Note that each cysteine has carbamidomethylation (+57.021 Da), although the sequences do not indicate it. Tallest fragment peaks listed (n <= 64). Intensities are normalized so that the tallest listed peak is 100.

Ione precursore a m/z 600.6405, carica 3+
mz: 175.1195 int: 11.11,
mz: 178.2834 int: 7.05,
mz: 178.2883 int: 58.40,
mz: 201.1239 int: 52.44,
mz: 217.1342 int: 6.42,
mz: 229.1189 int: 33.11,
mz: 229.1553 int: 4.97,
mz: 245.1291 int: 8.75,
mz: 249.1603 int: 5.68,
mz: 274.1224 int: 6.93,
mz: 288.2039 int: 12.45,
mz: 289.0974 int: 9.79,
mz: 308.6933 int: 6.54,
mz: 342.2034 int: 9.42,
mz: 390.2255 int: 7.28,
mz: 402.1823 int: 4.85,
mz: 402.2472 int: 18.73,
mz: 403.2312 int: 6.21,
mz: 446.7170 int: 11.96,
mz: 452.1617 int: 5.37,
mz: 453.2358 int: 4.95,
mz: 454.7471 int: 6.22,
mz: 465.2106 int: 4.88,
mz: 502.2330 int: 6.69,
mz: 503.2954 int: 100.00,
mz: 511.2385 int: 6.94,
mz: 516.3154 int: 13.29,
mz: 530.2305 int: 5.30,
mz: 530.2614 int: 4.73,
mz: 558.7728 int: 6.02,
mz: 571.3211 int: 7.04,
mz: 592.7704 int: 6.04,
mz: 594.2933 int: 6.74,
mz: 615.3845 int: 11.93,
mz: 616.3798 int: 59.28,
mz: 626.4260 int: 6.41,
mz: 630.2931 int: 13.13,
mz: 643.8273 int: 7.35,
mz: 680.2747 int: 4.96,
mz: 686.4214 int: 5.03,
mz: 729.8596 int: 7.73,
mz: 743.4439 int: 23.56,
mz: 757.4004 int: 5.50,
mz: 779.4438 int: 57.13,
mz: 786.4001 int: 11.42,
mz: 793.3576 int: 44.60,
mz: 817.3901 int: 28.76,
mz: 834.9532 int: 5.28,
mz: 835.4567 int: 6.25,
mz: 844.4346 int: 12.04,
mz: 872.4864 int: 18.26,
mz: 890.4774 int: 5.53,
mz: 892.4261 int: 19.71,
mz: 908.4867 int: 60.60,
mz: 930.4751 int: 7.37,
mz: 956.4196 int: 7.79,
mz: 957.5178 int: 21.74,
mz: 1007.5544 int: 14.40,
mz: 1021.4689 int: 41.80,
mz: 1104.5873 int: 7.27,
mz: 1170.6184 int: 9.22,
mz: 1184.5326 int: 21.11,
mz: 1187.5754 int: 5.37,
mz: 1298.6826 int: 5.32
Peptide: DILCQYVEYITNIR
Certainty: 0.99
Modifications: only the fixed ones
Calculated mass: 1798.8924 Da
Error: +4.1 ppm
Intensity explained: 65%
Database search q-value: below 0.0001
Source protein: Ribonucleoside-diphosphate reductase 1 subunit beta (nrdB, P69925)
Position in protein: 303-316
Protein's organism: Escherichia coli
Order taken from the database: D1-I2
Interpreted peaks:
mz: 175.1195 int: 11.11 label: y1,
mz: 178.2834 int: 7.05 label: ?,
mz: 178.2883 int: 58.40 label: ?,
mz: 201.1239 int: 52.44 label: a2,
mz: 217.1342 int: 6.42 label: ?,
mz: 229.1189 int: 33.11 label: b2,
mz: 229.1553 int: 4.97 label: ?,
mz: 245.1291 int: 8.75 label: ?,
mz: 249.1603 int: 5.68 label: ?,
mz: 274.1224 int: 6.93 label: internal LC,
mz: 288.2039 int: 12.45 label: y2,
mz: 289.0974 int: 9.79 label: internal CQ,
mz: 308.6933 int: 6.54 label: y5 2+,
mz: 342.2034 int: 9.42 label: b3,
mz: 390.2255 int: 7.28 label: y6 2+,
mz: 402.1823 int: 4.85 label: internal LCQ,
mz: 402.2472 int: 18.73 label: y3,
mz: 403.2312 int: 6.21 label: ?,
mz: 446.7170 int: 11.96 label: ?,
mz: 452.1617 int: 5.37 label: internal CQY,
mz: 453.2358 int: 4.95 label: ?,
mz: 454.7471 int: 6.22 label: y7 2+,
mz: 465.2106 int: 4.88 label: ?,
mz: 502.2330 int: 6.69 label: b4,
mz: 503.2954 int: 100.00 label: y4,
mz: 511.2385 int: 6.94 label: ?,
mz: 516.3154 int: 13.29 label: ?,
mz: 530.2305 int: 5.30 label: ?,
mz: 530.2614 int: 4.73 label: ?,
mz: 558.7728 int: 6.02 label: ?,
mz: 571.3211 int: 7.04 label: ?,
mz: 592.7704 int: 6.04 label: ?,
mz: 594.2933 int: 6.74 label: ?,
mz: 615.3845 int: 11.93 label: ?,
mz: 616.3798 int: 59.28 label: y5,
mz: 626.4260 int: 6.41 label: ?,
mz: 630.2931 int: 13.13 label: b5,
mz: 643.8273 int: 7.35 label: ?,
mz: 680.2747 int: 4.96 label: ?,
mz: 686.4214 int: 5.03 label: ?,
mz: 729.8596 int: 7.73 label: y11 2+,
mz: 743.4439 int: 23.56 label: ?,
mz: 757.4004 int: 5.50 label: ?,
mz: 779.4438 int: 57.13 label: y6,
mz: 786.4001 int: 11.42 label: y12 2+,
mz: 793.3576 int: 44.60 label: b6,
mz: 817.3901 int: 28.76 label: ?,
mz: 834.9532 int: 5.28 label: ?,
mz: 835.4567 int: 6.25 label: ?,
mz: 844.4346 int: 12.04 label: ?,
mz: 872.4864 int: 18.26 label: ?,
mz: 890.4774 int: 5.53 label: y7-H2O,
mz: 892.4261 int: 19.71 label: b7,
mz: 908.4867 int: 60.60 label: y7,
mz: 930.4751 int: 7.37 label: ?,
mz: 956.4196 int: 7.79 label: ?,
mz: 957.5178 int: 21.74 label: ?,
mz: 1007.5544 int: 14.40 label: y8,
mz: 1021.4689 int: 41.80 label: b8,
mz: 1104.5873 int: 7.27 label: ?,
mz: 1170.6184 int: 9.22 label: y9,
mz: 1184.5326 int: 21.11 label: b9,
mz: 1187.5754 int: 5.37 label: ?,
mz: 1298.6826 int: 5.32 label: y10
Looks chimeric with: ERAEISMLEGAVLDIR [z=3] - 403.2312 = y3, 516.3154 = y4, 615.3845 = y5, 686.4214 = y6, 743.4439 = y7, 817.3901 = b7, 872.4864 = y8, 930.4751 = b8, 1187.5754 = b11

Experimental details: Sample from Escherichia coli. The sample: fraction: peptide SEC fraction 10. Peptides were produced with trypsin as the protease. Fragment spectra were generated by HCD and measured on Orbitrap Fusion Lumos.